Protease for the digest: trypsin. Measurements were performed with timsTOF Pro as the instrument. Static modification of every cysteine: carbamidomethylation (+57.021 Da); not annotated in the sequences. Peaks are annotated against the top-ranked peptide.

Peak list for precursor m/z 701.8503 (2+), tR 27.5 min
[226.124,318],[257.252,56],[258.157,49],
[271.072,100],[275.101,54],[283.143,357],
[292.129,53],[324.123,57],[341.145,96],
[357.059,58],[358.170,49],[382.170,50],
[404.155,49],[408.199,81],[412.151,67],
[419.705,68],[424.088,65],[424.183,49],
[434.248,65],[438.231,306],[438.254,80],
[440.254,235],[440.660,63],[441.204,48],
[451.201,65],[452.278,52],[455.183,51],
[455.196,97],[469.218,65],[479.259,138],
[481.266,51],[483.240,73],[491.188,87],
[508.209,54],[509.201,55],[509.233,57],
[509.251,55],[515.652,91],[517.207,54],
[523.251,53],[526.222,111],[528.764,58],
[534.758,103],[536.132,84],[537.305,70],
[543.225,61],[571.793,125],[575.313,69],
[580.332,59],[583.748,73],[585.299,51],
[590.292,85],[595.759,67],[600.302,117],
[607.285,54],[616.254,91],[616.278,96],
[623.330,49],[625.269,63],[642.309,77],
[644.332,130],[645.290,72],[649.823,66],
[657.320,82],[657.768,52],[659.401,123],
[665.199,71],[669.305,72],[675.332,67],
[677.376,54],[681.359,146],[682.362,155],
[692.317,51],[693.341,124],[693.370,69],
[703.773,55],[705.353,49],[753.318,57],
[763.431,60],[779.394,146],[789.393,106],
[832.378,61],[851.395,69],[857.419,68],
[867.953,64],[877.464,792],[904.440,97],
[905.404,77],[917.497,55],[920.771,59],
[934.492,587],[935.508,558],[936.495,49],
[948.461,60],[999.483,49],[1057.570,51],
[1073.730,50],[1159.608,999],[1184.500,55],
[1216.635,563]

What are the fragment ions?
y3 +YQK = 438.23, y4 +V = 537.31, y6 +GS = 681.36, y8 +PV = 877.46, y9 +G = 934.49, y11 +PQ = 1159.61, y12 +G = 1216.64, y13++ +A = 644.33, b4 = 341.15, b6 +QG = 526.22, y11-NH3++ = 571.79, y12-NH3++ = 600.30, b5-H2O = 451.20, b6-H2O = 508.21, b6-NH3 = 509.20, b11-NH3 = 948.46, precursor-NH3++ = 693.34, internal PQGPV = 479.26

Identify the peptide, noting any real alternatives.
DAGPQGPVGSVYQK
Est. probability: 99%